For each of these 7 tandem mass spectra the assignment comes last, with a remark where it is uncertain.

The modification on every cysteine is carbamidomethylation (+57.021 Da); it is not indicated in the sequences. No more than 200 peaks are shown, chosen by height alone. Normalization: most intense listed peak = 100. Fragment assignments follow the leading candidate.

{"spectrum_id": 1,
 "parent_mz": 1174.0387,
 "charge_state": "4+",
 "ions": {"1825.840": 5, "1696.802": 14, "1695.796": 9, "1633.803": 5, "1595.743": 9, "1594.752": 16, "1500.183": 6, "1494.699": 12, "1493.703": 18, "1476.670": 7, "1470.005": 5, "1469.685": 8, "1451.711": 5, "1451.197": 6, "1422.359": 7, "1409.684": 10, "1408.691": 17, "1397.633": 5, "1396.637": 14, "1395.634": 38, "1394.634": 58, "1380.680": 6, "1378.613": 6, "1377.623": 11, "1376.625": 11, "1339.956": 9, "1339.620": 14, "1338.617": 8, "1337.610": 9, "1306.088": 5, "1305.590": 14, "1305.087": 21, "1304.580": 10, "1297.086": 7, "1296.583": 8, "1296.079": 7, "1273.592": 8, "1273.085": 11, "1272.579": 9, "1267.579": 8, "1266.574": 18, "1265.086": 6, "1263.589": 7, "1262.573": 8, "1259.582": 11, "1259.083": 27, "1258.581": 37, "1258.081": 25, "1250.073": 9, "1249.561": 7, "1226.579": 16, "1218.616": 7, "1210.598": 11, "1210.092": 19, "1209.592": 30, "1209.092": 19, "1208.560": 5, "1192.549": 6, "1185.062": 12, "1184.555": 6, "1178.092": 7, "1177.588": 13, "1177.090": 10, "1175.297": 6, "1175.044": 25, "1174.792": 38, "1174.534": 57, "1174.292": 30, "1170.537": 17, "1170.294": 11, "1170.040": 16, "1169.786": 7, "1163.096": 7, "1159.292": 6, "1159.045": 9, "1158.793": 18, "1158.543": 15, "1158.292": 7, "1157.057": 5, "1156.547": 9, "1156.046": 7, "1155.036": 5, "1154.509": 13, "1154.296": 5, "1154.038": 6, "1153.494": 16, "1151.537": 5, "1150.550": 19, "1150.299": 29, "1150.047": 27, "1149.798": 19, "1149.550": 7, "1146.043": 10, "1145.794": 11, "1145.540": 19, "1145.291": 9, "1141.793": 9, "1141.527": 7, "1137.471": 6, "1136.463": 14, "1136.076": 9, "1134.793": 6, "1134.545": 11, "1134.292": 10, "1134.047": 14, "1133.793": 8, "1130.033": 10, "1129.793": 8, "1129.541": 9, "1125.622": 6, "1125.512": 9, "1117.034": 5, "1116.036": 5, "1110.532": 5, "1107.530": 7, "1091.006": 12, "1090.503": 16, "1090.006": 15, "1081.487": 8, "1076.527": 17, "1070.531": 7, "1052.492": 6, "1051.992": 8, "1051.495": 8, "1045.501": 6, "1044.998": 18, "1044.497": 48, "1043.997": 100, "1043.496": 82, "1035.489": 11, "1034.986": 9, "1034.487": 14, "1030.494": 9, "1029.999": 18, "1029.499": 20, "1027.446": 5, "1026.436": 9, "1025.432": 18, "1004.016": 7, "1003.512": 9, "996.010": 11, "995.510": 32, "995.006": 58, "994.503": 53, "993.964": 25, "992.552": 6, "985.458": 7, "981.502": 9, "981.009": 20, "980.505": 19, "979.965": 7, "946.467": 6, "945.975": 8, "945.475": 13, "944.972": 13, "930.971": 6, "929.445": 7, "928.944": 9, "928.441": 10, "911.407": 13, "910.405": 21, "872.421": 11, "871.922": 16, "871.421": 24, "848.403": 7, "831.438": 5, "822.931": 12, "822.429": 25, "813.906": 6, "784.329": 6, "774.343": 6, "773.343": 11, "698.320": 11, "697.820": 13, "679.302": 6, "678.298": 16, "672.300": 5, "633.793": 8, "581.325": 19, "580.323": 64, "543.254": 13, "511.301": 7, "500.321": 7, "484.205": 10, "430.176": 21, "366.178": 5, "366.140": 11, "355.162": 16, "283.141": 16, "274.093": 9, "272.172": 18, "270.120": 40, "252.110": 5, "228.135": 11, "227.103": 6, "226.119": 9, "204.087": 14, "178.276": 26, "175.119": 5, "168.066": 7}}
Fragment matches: no assignments
Candidate sequences: no peptide assigned

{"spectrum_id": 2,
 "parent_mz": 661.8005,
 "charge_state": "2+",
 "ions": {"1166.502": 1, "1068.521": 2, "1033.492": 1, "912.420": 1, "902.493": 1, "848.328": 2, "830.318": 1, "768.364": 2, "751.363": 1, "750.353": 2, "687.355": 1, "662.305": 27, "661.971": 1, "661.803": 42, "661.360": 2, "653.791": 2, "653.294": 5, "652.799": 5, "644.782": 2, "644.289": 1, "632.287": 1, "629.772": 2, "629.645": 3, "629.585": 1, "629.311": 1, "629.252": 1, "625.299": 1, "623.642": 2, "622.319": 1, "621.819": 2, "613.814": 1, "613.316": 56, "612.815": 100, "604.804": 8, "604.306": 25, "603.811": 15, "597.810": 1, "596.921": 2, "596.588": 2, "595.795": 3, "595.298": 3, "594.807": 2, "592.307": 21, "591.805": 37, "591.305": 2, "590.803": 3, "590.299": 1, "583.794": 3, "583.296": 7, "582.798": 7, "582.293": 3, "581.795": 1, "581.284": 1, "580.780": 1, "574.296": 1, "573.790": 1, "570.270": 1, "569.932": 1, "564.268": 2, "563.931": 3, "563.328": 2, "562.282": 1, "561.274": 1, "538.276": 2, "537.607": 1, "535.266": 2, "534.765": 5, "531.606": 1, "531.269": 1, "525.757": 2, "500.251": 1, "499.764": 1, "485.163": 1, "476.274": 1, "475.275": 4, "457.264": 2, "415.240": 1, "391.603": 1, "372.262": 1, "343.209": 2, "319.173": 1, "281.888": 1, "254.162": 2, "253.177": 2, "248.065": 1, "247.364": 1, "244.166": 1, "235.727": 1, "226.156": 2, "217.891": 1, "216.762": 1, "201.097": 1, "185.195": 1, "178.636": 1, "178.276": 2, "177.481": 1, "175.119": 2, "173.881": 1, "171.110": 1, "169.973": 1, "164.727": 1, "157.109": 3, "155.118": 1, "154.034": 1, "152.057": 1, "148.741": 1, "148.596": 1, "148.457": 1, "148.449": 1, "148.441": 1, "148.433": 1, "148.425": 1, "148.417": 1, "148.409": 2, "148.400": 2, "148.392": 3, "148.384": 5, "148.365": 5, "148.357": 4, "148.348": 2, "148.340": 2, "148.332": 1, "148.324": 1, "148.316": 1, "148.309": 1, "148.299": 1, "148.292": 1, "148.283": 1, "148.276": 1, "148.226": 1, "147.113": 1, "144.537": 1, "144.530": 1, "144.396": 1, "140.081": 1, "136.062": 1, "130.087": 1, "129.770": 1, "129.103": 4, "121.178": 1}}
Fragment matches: 175.119 y(1) +R | 319.173 y(3) +GS | 475.275 y(4) +R | 590.299 y(5) +D | 687.355 y(6) +P | 1166.502 y(10) | 254.162 b(2) +RP | 848.328 b(7) | 157.109 y(1)-H2O | 457.264 y(4)-H2O | 1068.521 y(10)-H3PO4 | 534.765 y(10)-H3PO4^2+ | 538.276 b(5)-H3PO4 | 750.353 b(7)-H3PO4 | 830.318 b(7)-H2O | 525.757 b(10)-H3PO4^2+ | 612.815 prec-H3PO4^2+ | 652.799 prec-H2O^2+ | 653.294 prec-NH3^2+ | 661.803 prec^2+ | 476.274 y(4) 13C | 535.266 y(10)-H3PO4^2+ 13C | 613.316 prec-H3PO4^2+ 13C | 613.814 prec-H3PO4^2+ 13C2 | 653.791 prec-NH3^2+ 13C | 662.305 prec^2+ 13C | 751.363 b(7)-H3PO4 13C
Candidate sequences:
#1 RPNTS[Phospho]PDRGSR (85%)
#2 RPNT[Phospho]SPDRGSR (15%)

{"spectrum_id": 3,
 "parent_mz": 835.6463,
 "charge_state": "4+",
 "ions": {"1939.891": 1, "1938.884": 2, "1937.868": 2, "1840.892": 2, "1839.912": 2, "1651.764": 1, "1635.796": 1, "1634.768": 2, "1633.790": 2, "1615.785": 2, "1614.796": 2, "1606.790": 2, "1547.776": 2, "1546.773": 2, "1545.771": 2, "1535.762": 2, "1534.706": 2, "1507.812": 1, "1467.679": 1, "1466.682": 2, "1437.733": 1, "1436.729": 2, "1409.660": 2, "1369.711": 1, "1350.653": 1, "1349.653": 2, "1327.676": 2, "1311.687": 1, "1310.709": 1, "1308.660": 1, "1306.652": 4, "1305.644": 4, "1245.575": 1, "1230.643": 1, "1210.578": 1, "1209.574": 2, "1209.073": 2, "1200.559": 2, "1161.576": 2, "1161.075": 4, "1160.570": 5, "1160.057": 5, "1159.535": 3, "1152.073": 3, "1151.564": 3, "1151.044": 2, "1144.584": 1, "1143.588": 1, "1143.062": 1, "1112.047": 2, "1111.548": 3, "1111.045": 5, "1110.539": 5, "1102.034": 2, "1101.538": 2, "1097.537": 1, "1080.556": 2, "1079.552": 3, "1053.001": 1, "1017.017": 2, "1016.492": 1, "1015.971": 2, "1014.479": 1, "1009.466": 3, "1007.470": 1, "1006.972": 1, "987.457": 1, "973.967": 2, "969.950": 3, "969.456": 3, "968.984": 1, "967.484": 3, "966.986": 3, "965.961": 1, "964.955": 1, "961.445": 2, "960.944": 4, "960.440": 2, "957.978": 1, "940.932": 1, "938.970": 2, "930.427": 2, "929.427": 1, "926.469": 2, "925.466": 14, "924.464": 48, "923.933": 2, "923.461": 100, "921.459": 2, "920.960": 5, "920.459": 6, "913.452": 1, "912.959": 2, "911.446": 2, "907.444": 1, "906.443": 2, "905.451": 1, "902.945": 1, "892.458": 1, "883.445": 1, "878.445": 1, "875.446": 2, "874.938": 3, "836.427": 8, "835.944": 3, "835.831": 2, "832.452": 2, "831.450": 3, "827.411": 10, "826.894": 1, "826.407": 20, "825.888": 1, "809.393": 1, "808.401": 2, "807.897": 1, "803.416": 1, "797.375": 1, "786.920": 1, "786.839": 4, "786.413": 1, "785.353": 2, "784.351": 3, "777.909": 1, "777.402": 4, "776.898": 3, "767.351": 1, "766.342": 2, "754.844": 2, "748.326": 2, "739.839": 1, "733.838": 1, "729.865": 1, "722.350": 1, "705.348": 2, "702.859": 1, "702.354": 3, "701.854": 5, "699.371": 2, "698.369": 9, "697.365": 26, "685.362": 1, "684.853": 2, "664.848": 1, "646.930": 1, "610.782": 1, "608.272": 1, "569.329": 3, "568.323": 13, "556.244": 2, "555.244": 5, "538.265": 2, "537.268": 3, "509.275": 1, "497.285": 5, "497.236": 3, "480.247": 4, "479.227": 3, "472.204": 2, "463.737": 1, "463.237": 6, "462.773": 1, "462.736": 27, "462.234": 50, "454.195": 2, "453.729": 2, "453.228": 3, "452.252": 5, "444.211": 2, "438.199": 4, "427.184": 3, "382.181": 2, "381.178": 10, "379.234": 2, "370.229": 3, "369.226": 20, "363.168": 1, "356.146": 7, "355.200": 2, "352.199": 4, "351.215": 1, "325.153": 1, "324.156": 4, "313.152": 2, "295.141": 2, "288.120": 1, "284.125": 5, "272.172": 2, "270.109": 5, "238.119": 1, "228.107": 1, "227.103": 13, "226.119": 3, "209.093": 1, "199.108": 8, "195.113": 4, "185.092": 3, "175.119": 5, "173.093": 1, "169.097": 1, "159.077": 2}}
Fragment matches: 175.119 y(1) +R | 272.172 y(2) +P | 369.226 y(3) +P | 497.285 y(4) +Q | 568.323 y(5) +A | 697.365 y(6) +E | 826.407 y(7) +E | 923.461 y(8) +P | 462.234 y(8)^2+ | 1079.552 y(10) +GV | 1305.644 y(12) +PE | 701.854 y(13)^2+ +P | 159.077 b(2) +GT | 288.120 b(3) +E | 472.204 b(5) +PS | 784.351 b(9) | 1009.466 b(11) +PQ | 1349.653 b(14) +PSR | 1545.771 b(16) +PV | 940.932 b(19)^2+ +S[Phospho]PA | 1937.868 b(20) +G | 969.456 b(20)^2+ | 1159.535 b(24)^2+ | 1209.073 b(25)^2+ +V | 1534.706 b(31)^2+ | 351.215 y(3)-H2O | 352.199 y(3)-NH3 | 808.401 y(7)-H2O | 906.443 y(8)-NH3 | 453.228 y(8)-H2O^2+ | 987.457 y(19)-NH3^2+ | 1308.660 y(26)-H3PO4^2+ | 270.109 b(3)-H2O | 454.195 b(5)-H2O | 608.272 b(7)-H2O | 766.342 b(9)-H2O | 1614.796 b(17)-H3PO4 | 807.897 b(17)-H3PO4^2+ | 1839.912 b(20)-H3PO4 | 920.459 b(20)-H3PO4^2+ | 960.440 b(20)-H2O^2+ | 968.984 b(21)-H3PO4^2+ | 1110.539 b(24)-H3PO4^2+ | 1200.559 b(25)-NH3^2+ | 444.211 a(5) | 169.097 int PA | 185.092 int PS | 195.113 int PP | 199.108 int TP | 209.093 int EP-H2O | 226.119 int PQ | 227.103 int EP | 284.125 int PEG | 295.141 int QPS-H2O | 313.152 int QPS | 324.156 int PPE | 356.146 int PEE | 381.178 int GPPE | 427.184 int PEEA | 480.247 int PPEGV | 497.236 int PSPGGT | 538.265 int PGGTPQ | 555.244 int PEEAQ | 228.107 int EP 13C | 370.229 y(3) 13C | 382.181 int GPPE 13C | 453.729 y(8)-H2O^2+ 13C | 462.736 y(8)^2+ 13C | 463.237 y(8)^2+ 13C2 | 463.737 y(8)^2+ 13C3 | 556.244 int PEEAQ 13C | 569.329 y(5) 13C | 698.369 y(6) 13C | 699.371 y(6) 13C2 | 702.354 y(13)^2+ 13C | 702.859 y(13)^2+ 13C2 | 767.351 b(9)-H2O 13C | 785.353 b(9) 13C | 809.393 y(7)-H2O 13C | 827.411 y(7) 13C | 907.444 y(8)-NH3 13C | 920.960 b(20)-H3PO4^2+ 13C | 921.459 b(20)-H3PO4^2+ 13C2 | 924.464 y(8) 13C | 925.466 y(8) 13C2 | 926.469 y(8) 13C3 | 969.950 b(20)^2+ 13C | 1080.556 y(10) 13C | 1111.045 b(24)-H3PO4^2+ 13C | 1111.548 b(24)-H3PO4^2+ 13C2 | 1112.047 b(24)-H3PO4^2+ 13C3 | 1209.574 b(25)^2+ 13C | 1306.652 y(12) 13C | 1350.653 b(14) 13C | 1546.773 b(16) 13C | 1547.776 b(16) 13C2 | 1615.785 b(17)-H3PO4 13C | 1840.892 b(20)-H3PO4 13C | 1938.884 b(20) 13C | 1939.891 b(20) 13C2
Candidate sequences:
#1 GTEPSPGGTPQPSRPVS[Phospho]PAGPPEGVPEEAQPPR (95%)

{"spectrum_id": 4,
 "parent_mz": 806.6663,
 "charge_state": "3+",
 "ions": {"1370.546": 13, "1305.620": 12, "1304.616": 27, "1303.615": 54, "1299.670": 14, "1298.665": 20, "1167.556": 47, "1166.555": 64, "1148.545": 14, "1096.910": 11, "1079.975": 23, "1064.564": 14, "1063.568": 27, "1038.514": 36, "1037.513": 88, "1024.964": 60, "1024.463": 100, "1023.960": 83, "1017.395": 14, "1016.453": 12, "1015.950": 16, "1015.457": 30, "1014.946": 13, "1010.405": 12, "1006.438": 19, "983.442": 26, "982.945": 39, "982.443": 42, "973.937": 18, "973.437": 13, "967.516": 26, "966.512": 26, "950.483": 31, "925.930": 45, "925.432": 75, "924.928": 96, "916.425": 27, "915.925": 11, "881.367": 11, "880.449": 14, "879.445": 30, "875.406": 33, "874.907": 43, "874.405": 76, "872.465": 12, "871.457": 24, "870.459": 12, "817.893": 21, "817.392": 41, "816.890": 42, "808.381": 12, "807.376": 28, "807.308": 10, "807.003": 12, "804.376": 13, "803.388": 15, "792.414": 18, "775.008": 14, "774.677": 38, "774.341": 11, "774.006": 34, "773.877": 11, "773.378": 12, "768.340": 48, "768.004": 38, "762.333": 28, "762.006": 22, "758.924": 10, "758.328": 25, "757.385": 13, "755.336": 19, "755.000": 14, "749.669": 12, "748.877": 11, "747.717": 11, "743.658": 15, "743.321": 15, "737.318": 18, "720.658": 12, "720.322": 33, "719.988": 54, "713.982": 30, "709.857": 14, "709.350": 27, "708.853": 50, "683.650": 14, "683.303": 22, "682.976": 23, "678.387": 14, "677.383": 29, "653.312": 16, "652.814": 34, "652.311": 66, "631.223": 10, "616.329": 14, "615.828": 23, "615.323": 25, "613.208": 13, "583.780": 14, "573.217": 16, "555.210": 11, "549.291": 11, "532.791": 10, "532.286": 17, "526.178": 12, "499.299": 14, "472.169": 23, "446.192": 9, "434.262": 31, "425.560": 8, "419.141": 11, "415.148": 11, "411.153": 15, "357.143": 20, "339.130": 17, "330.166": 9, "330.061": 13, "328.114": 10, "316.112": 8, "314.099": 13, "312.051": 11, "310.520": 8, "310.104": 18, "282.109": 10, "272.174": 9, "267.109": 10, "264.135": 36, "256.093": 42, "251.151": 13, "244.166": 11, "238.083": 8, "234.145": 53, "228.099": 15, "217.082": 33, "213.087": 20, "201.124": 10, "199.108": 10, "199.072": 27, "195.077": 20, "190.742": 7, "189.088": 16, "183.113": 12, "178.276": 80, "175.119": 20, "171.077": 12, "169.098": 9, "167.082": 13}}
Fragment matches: 234.145 y(2) +SK | 434.262 y(4) +SL | 549.291 y(5) +D | 677.383 y(6) +K | 792.414 y(7) +D | 879.445 y(8) +S | 950.483 y(9) +A | 1037.513 y(10) +S | 1166.555 y(11) +E | 583.780 y(11)^2+ | 1303.615 y(12) +H | 652.311 y(12)^2+ | 708.853 y(13)^2+ +I | 773.378 y(14)^2+ +E | 816.890 y(15)^2+ +S | 874.405 y(16)^2+ +D | 924.928 y(17)^2+ +T | 982.443 y(18)^2+ +D | 1148.545 y(11)-H2O | 915.925 y(17)-H2O^2+ | 973.437 y(18)-H2O^2+ | 973.937 y(18)-NH3^2+ | 1023.960 y(19)-H2O^2+ | 256.093 b(3)-H3PO4 | 357.143 b(4)-H3PO4 | 472.169 b(5)-H3PO4 | 573.217 b(6)-H3PO4 | 1017.395 b(10)-H3PO4 | 1370.546 b(13)-H3PO4 | 774.006 prec-H3PO4^3+ | 183.113 int SL-H2O | 189.088 int TD-CO | 199.072 int TD-H2O | 201.124 int SL | 217.082 int TD | 251.151 int IH | 267.109 int HE | 330.166 int SEI | 419.141 int DTDS | 446.192 int SDKD | 652.814 y(12)^2+ 13C | 653.312 y(12)^2+ 13C2 | 678.387 y(6) 13C | 709.350 y(13)^2+ 13C | 709.857 y(13)^2+ 13C2 | 773.877 y(14)^2+ 13C | 774.341 prec-H3PO4^3+ 13C | 817.392 y(15)^2+ 13C | 817.893 y(15)^2+ 13C2 | 874.907 y(16)^2+ 13C | 875.406 y(16)^2+ 13C2 | 880.449 y(8) 13C | 925.432 y(17)^2+ 13C | 925.930 y(17)^2+ 13C2 | 982.945 y(18)^2+ 13C | 983.442 y(18)^2+ 13C2 | 1024.463 y(19)-H2O^2+ 13C | 1024.964 y(19)-H2O^2+ 13C2 | 1038.514 y(10) 13C | 1167.556 y(11) 13C | 1304.616 y(12) 13C | 1305.620 y(12) 13C2
Candidate sequences:
#1 GS[Phospho]ETDTDSEIHESASDKDSLSK (65%)
#2 GSET[Phospho]DTDSEIHESASDKDSLSK (30%)

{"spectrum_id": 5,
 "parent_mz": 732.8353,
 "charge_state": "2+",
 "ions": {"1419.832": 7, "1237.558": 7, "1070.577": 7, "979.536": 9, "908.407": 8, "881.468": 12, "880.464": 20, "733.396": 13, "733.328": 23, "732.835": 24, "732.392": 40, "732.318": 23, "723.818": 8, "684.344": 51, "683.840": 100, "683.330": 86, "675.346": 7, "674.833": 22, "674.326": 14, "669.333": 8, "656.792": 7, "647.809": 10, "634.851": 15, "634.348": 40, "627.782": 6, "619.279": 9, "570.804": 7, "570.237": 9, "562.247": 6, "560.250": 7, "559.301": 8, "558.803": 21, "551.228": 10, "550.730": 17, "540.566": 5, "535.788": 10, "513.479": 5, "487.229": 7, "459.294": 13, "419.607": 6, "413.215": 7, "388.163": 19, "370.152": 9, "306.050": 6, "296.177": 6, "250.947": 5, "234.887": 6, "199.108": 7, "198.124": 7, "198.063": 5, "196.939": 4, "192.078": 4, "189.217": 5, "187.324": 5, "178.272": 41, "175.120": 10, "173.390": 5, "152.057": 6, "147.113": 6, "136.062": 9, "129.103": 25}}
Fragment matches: no assignments
Candidate sequences: unknown

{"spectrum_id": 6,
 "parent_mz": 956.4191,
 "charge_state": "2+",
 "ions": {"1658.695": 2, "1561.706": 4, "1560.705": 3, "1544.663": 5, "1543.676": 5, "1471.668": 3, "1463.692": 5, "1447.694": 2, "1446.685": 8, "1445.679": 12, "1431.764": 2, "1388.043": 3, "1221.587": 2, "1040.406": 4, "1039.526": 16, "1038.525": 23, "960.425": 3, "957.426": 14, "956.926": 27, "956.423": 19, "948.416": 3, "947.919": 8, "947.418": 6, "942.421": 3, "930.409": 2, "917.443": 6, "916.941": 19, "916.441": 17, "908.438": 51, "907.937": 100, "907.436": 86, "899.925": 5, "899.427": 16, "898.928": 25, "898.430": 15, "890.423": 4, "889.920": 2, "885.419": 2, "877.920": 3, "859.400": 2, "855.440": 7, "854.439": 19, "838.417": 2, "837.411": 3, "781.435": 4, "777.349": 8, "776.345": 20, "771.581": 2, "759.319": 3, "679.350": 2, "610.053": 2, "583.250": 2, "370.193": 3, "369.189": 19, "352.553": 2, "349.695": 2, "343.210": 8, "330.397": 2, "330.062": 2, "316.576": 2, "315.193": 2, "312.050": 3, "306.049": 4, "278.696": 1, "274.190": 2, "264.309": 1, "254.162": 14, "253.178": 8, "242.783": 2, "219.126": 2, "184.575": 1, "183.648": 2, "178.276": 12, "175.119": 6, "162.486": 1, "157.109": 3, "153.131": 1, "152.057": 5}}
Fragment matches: no assignments
Candidate sequences: no reliable match

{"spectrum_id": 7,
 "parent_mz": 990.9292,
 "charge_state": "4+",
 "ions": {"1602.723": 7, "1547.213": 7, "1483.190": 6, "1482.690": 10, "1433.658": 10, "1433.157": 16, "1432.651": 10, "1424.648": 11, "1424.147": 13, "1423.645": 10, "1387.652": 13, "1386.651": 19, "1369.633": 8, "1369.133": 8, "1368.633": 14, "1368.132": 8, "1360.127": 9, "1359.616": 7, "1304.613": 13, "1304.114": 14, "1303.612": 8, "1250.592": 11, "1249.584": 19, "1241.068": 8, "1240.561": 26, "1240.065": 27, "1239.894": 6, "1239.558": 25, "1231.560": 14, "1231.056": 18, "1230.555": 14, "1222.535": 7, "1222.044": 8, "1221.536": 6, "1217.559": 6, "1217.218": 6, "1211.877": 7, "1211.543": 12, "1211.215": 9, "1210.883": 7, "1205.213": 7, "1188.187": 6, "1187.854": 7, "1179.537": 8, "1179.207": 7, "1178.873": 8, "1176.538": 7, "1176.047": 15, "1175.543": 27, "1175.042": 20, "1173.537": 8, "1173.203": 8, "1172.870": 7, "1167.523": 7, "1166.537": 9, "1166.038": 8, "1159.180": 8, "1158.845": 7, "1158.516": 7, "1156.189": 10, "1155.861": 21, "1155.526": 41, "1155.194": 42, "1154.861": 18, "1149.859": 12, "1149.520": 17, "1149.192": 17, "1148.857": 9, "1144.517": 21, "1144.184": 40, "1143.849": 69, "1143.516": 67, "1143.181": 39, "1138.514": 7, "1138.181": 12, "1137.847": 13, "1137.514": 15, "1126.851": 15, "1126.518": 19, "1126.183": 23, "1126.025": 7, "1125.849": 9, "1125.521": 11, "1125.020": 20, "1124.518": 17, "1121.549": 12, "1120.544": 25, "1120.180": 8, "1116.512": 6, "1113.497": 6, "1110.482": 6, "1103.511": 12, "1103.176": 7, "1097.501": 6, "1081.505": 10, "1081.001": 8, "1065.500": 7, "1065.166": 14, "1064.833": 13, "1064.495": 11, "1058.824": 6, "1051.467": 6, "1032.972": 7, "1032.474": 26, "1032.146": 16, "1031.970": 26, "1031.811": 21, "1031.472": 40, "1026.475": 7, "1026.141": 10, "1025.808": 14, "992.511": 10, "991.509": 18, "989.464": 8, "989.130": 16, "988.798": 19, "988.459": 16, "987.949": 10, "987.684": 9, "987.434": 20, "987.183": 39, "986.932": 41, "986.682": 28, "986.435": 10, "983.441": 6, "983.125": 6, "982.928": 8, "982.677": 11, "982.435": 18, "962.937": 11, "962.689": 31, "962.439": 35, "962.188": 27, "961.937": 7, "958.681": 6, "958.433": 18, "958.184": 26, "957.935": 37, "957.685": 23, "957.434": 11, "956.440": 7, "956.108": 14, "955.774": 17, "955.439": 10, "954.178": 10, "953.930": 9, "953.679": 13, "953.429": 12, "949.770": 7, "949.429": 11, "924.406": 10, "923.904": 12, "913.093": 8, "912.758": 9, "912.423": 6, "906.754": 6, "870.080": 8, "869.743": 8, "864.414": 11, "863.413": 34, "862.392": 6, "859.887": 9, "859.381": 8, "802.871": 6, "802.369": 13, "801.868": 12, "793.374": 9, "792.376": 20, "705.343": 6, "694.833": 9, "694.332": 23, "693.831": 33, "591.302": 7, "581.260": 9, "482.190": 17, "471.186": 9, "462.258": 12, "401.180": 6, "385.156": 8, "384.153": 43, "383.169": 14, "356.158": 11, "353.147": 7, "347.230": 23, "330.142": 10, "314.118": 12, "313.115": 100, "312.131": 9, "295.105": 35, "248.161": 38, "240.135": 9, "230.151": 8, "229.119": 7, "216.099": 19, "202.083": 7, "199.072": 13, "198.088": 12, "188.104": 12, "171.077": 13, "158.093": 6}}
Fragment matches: 248.161 y(2) +TK | 347.230 y(3) +V | 462.258 y(4) +D | 591.302 y(5) +E | 705.343 y(6) +N | 792.376 y(7) +S | 863.413 y(8) +A | 1120.544 y(10) +EK | 1249.584 y(11) +E | 1386.651 y(12) +H | 693.831 y(12)^2+ | 1602.723 y(14) +TD | 801.868 y(14)^2+ | 859.381 y(15)^2+ +D | 923.904 y(16)^2+ +E | 987.949 y(17)^2+ +K | 1031.472 y(18)^2+ +S | 1081.001 y(19)^2+ +V | 1124.518 y(20)^2+ +S | 1175.042 y(21)^2+ +T | 1239.558 y(22)^2+ +E | 1303.612 y(23)^2+ +K | 1368.132 y(24)^2+ +E | 912.423 y(24)^3+ | 1432.651 y(25)^2+ +E | 955.439 y(25)^3+ | 988.459 y(26)^3+ +V | 1064.495 y(28)^3+ +VE | 1158.516 y(30)^3+ +S[Phospho]D | 216.099 b(2) +QS | 330.142 b(3) +N | 401.180 b(4) +A | 230.151 y(2)-H2O | 1368.633 y(12)-H2O | 1166.038 y(21)-H2O^2+ | 1359.616 y(24)-NH3^2+ | 1423.645 y(25)-H2O^2+ | 198.088 b(2)-H2O | 199.072 b(2)-NH3 | 312.131 b(3)-H2O | 313.115 b(3)-NH3 | 383.169 b(4)-H2O | 384.153 b(4)-NH3 | 471.186 b(5)-NH3 | 188.104 a(2) | 986.435 prec-H2O^4+ | 986.682 prec-NH3^4+ | 202.083 int SN | 229.119 int VE | 314.118 b(3)-NH3 13C | 385.156 b(4)-NH3 13C | 694.332 y(12)^2+ 13C | 694.833 y(12)^2+ 13C2 | 793.374 y(7) 13C | 802.369 y(14)^2+ 13C | 802.871 y(14)^2+ 13C2 | 859.887 y(15)^2+ 13C | 864.414 y(8) 13C | 912.758 y(24)^3+ 13C | 913.093 y(24)^3+ 13C2 | 924.406 y(16)^2+ 13C | 955.774 y(25)^3+ 13C | 956.108 y(25)^3+ 13C2 | 956.440 y(25)^3+ 13C3 | 986.932 prec-NH3^4+ 13C | 987.183 prec-NH3^4+ 13C2 | 987.434 prec-NH3^4+ 13C3 | 988.798 y(26)^3+ 13C | 989.130 y(26)^3+ 13C2 | 989.464 y(26)^3+ 13C3 | 1031.970 y(18)^2+ 13C | 1032.474 y(18)^2+ 13C2 | 1032.972 y(18)^2+ 13C3 | 1064.833 y(28)^3+ 13C | 1065.166 y(28)^3+ 13C2 | 1065.500 y(28)^3+ 13C3 | 1081.505 y(19)^2+ 13C | 1121.549 y(10) 13C | 1125.020 y(20)^2+ 13C | 1125.521 y(20)^2+ 13C2 | 1126.025 y(20)^2+ 13C3 | 1158.845 y(30)^3+ 13C | 1159.180 y(30)^3+ 13C2 | 1166.537 y(21)-H2O^2+ 13C | 1175.543 y(21)^2+ 13C | 1176.047 y(21)^2+ 13C2 | 1176.538 y(21)^2+ 13C3 | 1240.065 y(22)^2+ 13C | 1240.561 y(22)^2+ 13C2 | 1241.068 y(22)^2+ 13C3 | 1250.592 y(11) 13C | 1304.114 y(23)^2+ 13C | 1304.613 y(23)^2+ 13C2 | 1360.127 y(24)-NH3^2+ 13C | 1369.633 y(12)-H2O 13C | 1387.652 y(12) 13C | 1424.147 y(25)-H2O^2+ 13C | 1424.648 y(25)-H2O^2+ 13C2 | 1433.157 y(25)^2+ 13C | 1433.658 y(25)^2+ 13C2
Candidate sequences:
#1 QSNASS[Phospho]DVEVEEKETSVSKEDTDHEEKASNEDVTK (90%)
#2 QSNAS[Phospho]SDVEVEEKETSVSKEDTDHEEKASNEDVTK (5%)

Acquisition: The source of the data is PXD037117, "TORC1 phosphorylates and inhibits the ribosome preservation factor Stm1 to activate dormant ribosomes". Organisms in this study: Saccharomyces cerevisiae and Homo sapiens. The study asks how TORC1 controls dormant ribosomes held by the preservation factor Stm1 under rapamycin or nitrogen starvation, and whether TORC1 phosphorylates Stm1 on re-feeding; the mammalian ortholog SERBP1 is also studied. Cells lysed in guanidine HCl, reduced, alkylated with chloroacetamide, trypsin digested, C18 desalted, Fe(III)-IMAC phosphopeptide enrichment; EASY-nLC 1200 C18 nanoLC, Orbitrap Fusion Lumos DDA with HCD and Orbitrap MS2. The instrument was Orbitrap Fusion Lumos.